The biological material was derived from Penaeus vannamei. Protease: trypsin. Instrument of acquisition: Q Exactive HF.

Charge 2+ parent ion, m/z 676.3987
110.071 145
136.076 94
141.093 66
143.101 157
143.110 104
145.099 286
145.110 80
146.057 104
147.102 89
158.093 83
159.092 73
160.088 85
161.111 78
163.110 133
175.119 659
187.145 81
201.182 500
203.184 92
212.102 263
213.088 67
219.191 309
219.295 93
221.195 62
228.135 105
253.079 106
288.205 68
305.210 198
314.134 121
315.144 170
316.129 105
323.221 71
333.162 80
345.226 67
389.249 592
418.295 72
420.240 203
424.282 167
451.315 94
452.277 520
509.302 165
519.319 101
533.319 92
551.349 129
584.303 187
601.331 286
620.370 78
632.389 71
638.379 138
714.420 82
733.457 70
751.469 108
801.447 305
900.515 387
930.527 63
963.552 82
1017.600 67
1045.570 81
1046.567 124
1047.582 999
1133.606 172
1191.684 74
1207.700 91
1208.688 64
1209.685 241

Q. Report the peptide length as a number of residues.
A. 9 amino acid residues.

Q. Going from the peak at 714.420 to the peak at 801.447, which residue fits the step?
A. Measured gap 87.027 versus residue mass 87.032: a match to serine (S).

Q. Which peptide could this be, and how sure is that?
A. (+304.21)-FVSLPDTIR (firm)

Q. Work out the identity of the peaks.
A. 158.093 = y1-NH3+; 175.119 = y1+; 288.205 = y2+; 305.210 = cleaved tag; 314.134 = int PDT; 389.249 = y3+; 424.282 = a1+; 452.277 = b1+; 551.349 = b2+; 584.303 = y5-NH3+; 601.331 = y5+; 620.370 = b3-H2O+; 638.379 = b3+; 714.420 = y6+; 733.457 = b4-H2O+; 751.469 = b4+; 801.447 = y7+; 900.515 = y8+; 963.552 = b6+; 1046.567 = b7-H2O+

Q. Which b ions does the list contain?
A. b1, b2, b3, b4 and b6.

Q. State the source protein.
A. ATP synthase subunit beta (D2CNK5), residues 478 to 486 (shared; other genes: 1).

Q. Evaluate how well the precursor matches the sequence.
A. The m/z calculates to 676.3980, so the error is +1.1 ppm.

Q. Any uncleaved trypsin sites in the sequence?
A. Missed sites: 0.